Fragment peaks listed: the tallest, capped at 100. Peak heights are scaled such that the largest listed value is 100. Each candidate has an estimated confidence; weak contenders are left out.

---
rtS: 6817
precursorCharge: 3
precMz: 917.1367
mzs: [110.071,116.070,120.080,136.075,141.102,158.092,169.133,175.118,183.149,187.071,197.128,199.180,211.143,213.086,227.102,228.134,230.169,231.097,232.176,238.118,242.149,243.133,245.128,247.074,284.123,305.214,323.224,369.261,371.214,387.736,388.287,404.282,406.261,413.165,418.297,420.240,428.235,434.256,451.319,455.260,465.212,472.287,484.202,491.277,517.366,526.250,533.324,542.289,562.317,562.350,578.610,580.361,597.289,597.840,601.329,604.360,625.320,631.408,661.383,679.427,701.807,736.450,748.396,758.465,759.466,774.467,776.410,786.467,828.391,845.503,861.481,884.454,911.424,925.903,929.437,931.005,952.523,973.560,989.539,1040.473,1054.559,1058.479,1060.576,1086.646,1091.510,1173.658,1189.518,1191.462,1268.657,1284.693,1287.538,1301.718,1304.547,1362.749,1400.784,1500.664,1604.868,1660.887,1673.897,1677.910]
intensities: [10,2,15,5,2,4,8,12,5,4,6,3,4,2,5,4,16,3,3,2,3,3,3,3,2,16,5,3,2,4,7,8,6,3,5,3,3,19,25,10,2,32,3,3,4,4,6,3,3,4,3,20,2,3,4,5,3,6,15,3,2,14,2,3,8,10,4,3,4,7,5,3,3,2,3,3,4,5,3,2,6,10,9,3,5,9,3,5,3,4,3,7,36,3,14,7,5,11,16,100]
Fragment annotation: 451.319 y1, 580.361 y2, 679.427 y3, 736.450 y4, 952.523 y6, 211.143 b2, 828.391 b7, 929.437 b8, 1058.479 b9, 1189.518 b10, 1304.547 b11, 1500.664 b13, 562.350 y2-H2O, 1673.897 y13-H2O, 911.424 b8-H2O, 1040.473 b9-H2O, 183.149 a2, 465.212 internal-PFYG, 120.080 imm F, 136.075 imm Y, 305.214 whole tag
Proposed peptide: IPFYGSYTEMDPVIIASEGVEK[+304.2071] [very high]
Intensity explained: 28% | Cleavages seen: 12 of 21 | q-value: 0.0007 | Observed mass: 2748.388 Da | Order not fixed by the main ion series: I1-P2, F3-Y7, P12-V13, I14-A16, S17-E18

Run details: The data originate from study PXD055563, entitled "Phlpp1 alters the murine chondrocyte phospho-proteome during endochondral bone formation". The origin of the sample is Mus musculus. Sample details: material: chondrocytes; extract: total protein (unenriched); fraction: 10. The digest was prepared with trypsin. Analysis was carried out on Orbitrap Fusion Lumos.